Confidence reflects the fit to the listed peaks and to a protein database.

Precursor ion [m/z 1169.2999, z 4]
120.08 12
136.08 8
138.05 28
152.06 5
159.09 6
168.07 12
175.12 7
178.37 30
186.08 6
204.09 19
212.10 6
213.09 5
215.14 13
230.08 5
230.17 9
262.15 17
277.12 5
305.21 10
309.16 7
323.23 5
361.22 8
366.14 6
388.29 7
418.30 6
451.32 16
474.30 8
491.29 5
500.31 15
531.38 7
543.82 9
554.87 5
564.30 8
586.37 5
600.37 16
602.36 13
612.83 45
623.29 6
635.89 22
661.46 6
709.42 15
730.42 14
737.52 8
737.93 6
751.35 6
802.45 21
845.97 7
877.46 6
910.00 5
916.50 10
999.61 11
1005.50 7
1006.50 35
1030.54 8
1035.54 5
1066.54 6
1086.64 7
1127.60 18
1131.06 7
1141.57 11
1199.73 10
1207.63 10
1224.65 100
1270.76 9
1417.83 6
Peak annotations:
- 175.12: y1 +R
- 262.15: y2 +S
- 361.22: y3 +V
- 474.30: y4 +L
- 602.36: y5 +Q
- 730.42: y6 +Q
- 916.50: y7 +W
- 1030.54: y8 +N
- 1127.60: y9 +P
- 564.30: y9 2+
- 1224.65: y10 +P
- 612.83: y10 2+
- 737.52: b1 +(tmtpro)-K(tmtpro)
- 999.61: b3 +FD
- 500.31: b3 2+
- 1086.64: b4 +S
- 543.82: b4 2+
- 1199.73: b5 +I
- 600.37: b5 2+
- 1270.76: b6 +A
- 635.89: b6 2+
- 1417.83: b7 +F
- 709.42: b7 2+
- 737.93: b8 2+ +G
- 802.45: b9 2+ +E
- 845.97: b10 2+ +S
- 910.00: b11 2+ +Q
- 1207.63: y10-NH3
- 1066.54: b14-H3PO4 2+
- 1131.06: b15-H3PO4 2+
- 212.10: PN internal
- 213.09: DP internal
- 230.08: ND internal
- 277.12: FE internal
- 309.16: PPN internal
- 623.29: PPNWQ internal
- 751.35: PPNWQQ internal
- 120.08: imm. F
- 159.09: imm. W
- 305.21: whole tag
Matches:
  (tmtpro)-K(tmtpro)FDSIAFGESQS(ph)EDEQFENDLETDPPNWQQLVSR	probable, 95%
Calculated mass: 4673.1732 Da | Protein: Rho guanine nucleotide exchange factor 12 (Arhgef12, Q8R4H2) | Precursor neutral mass: 4673.170 Da

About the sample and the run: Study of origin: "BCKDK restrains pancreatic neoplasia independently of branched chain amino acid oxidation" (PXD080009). The sample was prepared from Mus musculus. Conditions of this sample: material: pancreas tissue; extract: phosphopeptide enrichment (Fe-NTA). The proteins underwent trypsin digestion. These are HCD spectra acquired on Orbitrap Fusion Lumos.